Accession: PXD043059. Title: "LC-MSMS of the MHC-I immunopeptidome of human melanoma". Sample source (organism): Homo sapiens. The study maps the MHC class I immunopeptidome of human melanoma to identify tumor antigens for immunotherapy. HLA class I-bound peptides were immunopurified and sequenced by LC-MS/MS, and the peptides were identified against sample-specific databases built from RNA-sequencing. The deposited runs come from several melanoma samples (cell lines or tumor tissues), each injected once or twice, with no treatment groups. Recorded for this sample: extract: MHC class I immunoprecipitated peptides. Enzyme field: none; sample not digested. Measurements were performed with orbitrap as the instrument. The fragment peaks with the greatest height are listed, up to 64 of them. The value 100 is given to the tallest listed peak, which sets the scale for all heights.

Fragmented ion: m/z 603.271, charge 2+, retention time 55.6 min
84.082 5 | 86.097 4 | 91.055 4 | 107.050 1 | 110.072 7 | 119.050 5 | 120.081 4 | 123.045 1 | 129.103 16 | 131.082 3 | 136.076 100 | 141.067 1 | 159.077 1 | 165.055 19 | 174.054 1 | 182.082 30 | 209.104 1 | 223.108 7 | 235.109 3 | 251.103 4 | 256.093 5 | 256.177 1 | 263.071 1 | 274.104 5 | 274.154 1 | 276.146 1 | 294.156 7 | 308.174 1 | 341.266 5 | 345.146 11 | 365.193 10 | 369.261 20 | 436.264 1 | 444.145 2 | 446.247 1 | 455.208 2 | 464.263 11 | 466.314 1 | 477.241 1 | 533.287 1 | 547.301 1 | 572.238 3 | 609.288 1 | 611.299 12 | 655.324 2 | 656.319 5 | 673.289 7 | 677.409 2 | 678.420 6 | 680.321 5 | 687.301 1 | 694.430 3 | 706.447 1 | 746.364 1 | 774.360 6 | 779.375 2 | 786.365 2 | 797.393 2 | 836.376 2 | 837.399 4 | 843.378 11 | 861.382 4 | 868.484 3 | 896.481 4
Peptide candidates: {"GVHAVM(+15.99)YSYY": 0.99}
Mods: oxidation on M6
Chemical formula: C56H76N12O16S
Calculated mass: 1204.5223 Da
Backbone bonds with an ion: 7 of 9
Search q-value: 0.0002
Source protein: Very long chain fatty acid elongase 6 (ELOVL6, Q9H5J4)
Location: 172-181
Taxon: Homo sapiens
Assignments:
84.082 5 <none> | 86.097 4 <none> | 91.055 4 <none> | 107.050 1 <none> | 110.072 7 <imm(H)> | 119.050 5 <none> | 120.081 4 <none> | 123.045 1 <none> | 129.103 16 <a(2)> | 131.082 3 <none> | 136.076 100 <imm(Y)> | 141.067 1 <none> | 159.077 1 <none> | 165.055 19 <none> | 174.054 1 <none> | 182.082 30 <y(1)> | 209.104 1 <internal-HA> | 223.108 7 <internal-YS-CO> | 235.109 3 <none> | 251.103 4 <internal-YS> | 256.093 5 <none> | 256.177 1 <none> | 263.071 1 <none> | 274.104 5 <none> | 274.154 1 <none> | 276.146 1 <b(3)-H2O> | 294.156 7 <b(3)> | 308.174 1 <internal-VHA> | 341.266 5 <none> | 345.146 11 <y(2)> | 365.193 10 <b(4)> | 369.261 20 <none> | 436.264 1 <none> | 444.145 2 <none> | 446.247 1 <b(5)-H2O> | 455.208 2 <internal-HAVM(+15.99)> | 464.263 11 <b(5)> | 466.314 1 <none> | 477.241 1 <none> | 533.287 1 <none> | 547.301 1 <b(6)-CH4SO> | 572.238 3 <none> | 609.288 1 <none> | 611.299 12 <b(6)> | 655.324 2 <none> | 656.319 5 <none> | 673.289 7 <none> | 677.409 2 <none> | 678.420 6 <none> | 680.321 5 <none> | 687.301 1 <none> | 694.430 3 <none> | 706.447 1 <none> | 746.364 1 <a(7)> | 774.360 6 <b(7)> | 779.375 2 <none> | 786.365 2 <none> | 797.393 2 <b(8)-CH4SO> | 836.376 2 <none> | 837.399 4 <none> | 843.378 11 <b(8)-H2O> | 861.382 4 <none> | 868.484 3 <none> | 896.481 4 <none>